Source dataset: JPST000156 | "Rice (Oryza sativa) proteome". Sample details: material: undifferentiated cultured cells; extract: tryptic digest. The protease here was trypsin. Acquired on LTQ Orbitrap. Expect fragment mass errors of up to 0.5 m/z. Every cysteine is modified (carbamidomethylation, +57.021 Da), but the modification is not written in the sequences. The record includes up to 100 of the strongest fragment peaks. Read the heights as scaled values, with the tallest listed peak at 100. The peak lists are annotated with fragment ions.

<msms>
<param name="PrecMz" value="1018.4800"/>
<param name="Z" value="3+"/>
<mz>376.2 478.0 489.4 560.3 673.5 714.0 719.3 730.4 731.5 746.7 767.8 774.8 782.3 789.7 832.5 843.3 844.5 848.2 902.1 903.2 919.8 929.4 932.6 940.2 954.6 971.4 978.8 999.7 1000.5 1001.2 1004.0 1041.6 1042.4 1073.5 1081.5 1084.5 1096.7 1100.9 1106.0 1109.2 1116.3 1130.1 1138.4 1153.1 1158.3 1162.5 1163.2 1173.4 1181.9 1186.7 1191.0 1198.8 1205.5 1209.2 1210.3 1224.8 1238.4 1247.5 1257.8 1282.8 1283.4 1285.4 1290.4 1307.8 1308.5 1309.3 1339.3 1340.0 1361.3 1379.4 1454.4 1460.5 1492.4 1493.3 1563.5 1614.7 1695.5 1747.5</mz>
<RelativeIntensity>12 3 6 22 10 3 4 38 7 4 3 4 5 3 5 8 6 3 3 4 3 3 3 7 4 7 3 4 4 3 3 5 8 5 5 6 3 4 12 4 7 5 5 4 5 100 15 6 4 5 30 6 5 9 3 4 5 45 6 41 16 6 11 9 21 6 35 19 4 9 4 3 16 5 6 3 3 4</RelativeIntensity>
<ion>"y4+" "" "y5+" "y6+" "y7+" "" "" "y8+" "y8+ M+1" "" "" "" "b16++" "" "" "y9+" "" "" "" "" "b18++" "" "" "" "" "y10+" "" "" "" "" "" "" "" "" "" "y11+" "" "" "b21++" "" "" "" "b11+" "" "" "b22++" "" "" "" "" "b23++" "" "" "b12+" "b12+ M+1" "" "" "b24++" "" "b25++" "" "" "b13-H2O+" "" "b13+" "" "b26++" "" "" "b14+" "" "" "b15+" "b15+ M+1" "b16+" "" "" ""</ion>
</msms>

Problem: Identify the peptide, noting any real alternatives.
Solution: LDGEGADMYDAAVALADCMIQLGIAIDGGK
Confidence in the match: 99%

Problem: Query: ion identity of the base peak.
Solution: For m/z 1162.5, the assignment is b22++: the first 22 residues (LDGEGADMYDAAVALADCMIQL), charge 2+.